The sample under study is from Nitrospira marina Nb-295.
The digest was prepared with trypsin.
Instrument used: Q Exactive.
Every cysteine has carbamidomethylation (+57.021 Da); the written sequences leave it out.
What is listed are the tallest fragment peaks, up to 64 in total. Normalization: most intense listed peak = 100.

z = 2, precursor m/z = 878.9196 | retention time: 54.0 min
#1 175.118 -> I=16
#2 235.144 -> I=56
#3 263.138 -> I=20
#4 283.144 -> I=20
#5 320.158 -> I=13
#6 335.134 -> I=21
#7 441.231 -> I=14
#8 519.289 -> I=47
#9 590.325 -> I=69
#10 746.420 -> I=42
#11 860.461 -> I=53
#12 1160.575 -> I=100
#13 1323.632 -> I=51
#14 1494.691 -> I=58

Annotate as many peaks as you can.
  175.118 y1
  519.289 y5
  590.325 y6
  746.420 y8
  860.461 y9
  1160.575 y12
  1323.632 y13
  1494.691 y15
  263.138 b2
  320.158 b3
  235.144 a2
  335.134 int. YGN

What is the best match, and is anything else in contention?
VYGNYGDQNGVASGLSR, confident

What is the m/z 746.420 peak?
The annotation at m/z 746.420 is y8, which stands for the last 8 residues (GVASGLSR), charge 1+.